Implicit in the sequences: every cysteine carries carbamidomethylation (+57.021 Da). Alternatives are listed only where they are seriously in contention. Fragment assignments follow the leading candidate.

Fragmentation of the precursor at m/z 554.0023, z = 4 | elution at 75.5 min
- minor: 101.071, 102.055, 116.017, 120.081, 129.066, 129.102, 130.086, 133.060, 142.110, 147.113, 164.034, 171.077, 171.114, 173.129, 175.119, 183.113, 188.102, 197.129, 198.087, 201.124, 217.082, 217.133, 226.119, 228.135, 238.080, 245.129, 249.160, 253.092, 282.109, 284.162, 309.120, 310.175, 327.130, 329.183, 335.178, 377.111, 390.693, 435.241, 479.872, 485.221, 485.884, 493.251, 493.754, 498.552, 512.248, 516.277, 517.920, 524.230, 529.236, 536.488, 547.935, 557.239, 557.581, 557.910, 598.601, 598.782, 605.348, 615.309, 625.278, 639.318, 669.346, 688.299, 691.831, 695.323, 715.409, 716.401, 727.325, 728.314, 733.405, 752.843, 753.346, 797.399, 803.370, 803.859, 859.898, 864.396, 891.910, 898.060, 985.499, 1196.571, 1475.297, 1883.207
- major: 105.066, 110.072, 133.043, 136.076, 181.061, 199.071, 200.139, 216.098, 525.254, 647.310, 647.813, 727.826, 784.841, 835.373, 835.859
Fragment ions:
m/z 175.12: y(1)
m/z 435.24: y(3)
m/z 669.35: y(5)
m/z 335.18: y(5)++
m/z 797.40: y(6)
m/z 525.25: y(8)++
m/z 1196.57: y(9)
m/z 598.78: y(9)++
m/z 647.31: y(10)++
m/z 727.33: y(11)++
m/z 485.22: y(11)+++
m/z 784.84: y(12)++
m/z 835.37: y(13)++
m/z 557.24: y(13)+++
m/z 891.91: y(14)++
m/z 216.10: b(2)
m/z 605.35: y(5)-CH4SO
m/z 733.41: y(6)-CH4SO
m/z 390.69: y(6)-NH3++
m/z 985.50: y(8)-CH4SO
m/z 493.25: y(8)-CH4SO++
m/z 615.31: y(10)-CH4SO++
m/z 695.32: y(11)-CH4SO++
m/z 752.84: y(12)-CH4SO++
m/z 803.37: y(13)-CH4SO++
m/z 198.09: b(2)-H2O
m/z 199.07: b(2)-NH3
m/z 188.10: a(2)
m/z 329.18: internal TNL
m/z 377.11: internal TDC
m/z 101.07: Q immonium
m/z 110.07: H immonium
m/z 120.08: F immonium
m/z 133.04: C(cam) immonium
m/z 647.81: y(10)++ isotope
m/z 727.83: y(11)++ isotope
m/z 753.35: y(12)-CH4SO++ isotope
Top candidate: SQTNLTDCPFHDQPHLM(ox)R
Posterior probability: 99%
Theoretical neutral mass: 2211.9790 Da | Mass error: +0.5 ppm | Backbone bonds with an ion: 12 of 17 | Organism: Mus musculus | Precursor neutral mass: 2211.980 Da | Order not shown by the fragments: S1-Q2, T3-N4, H11-D12, P14-H15, L16-M17

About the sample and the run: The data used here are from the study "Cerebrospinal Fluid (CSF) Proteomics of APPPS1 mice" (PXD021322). Derived from Mus musculus. 5 µL CSF denatured in urea/thiourea, reduced with DTT, alkylated with IAA, digested with LysC and trypsin, desalted on C18 StageTips; label-free 270 min nanoLC on 50 cm PepMap C18, Q Exactive top-10 DDA, two technical replicates. Experimental condition: material: cerebrospinal fluid; time: adult. The peptides result from digestion with trypsin. Run on Q Exactive, fragmented with HCD.